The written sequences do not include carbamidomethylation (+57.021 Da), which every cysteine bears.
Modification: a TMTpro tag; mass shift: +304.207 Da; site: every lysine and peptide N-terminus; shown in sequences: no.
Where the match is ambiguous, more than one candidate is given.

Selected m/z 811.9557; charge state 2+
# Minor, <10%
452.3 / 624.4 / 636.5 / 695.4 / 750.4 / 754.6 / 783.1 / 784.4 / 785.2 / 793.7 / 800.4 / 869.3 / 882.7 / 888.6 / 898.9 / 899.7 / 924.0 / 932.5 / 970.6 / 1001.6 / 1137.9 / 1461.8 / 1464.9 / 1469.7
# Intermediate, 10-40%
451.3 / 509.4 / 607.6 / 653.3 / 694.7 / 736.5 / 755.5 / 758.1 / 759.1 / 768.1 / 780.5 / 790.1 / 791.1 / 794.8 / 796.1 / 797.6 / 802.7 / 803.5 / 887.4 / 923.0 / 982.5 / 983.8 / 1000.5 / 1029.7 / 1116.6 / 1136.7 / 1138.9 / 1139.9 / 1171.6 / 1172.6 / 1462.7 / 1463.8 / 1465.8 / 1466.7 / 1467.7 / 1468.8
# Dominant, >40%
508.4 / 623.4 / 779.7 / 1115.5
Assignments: 451.3 = y1; 452.3 = b1; 508.4 = y2; 509.4 = y2 M+1; 623.4 = y3; 624.4 = y3 M+1; 653.3 = b3; 736.5 = y4; 800.4 = b4; 887.4 = b5; 888.6 = b5 M+1; 970.6 = y6; 982.5 = b6-H2O; 1000.5 = b6; 1001.6 = b6 M+1; 1115.5 = b7; 1116.6 = b7 M+1; 1171.6 = y8
Top candidate: FSNFSIN[Deamidated]GK [very high]
Mods: deamidation on N7
Calculated monoisotopic mass: 1621.8961 Da
Precursor error: +0.5 ppm
Matched intensity: 43%
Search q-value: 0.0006
Taxon: Homo sapiens

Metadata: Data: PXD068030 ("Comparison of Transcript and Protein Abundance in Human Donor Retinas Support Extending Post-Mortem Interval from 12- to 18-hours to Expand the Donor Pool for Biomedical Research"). Species sampled: Homo sapiens. Experimental condition: material: retina (macular punch inferior to fovea); mixed in multiplex: post-mortem interval 12 h and 18 h, 7 donors; fraction: high pH fraction 32% acetonitrile. Proteins were cut into peptides with trypsin. The instrument was Orbitrap Eclipse, and the fragmentation method was CID. MS2 resolution: low (0.5 m/z tolerance).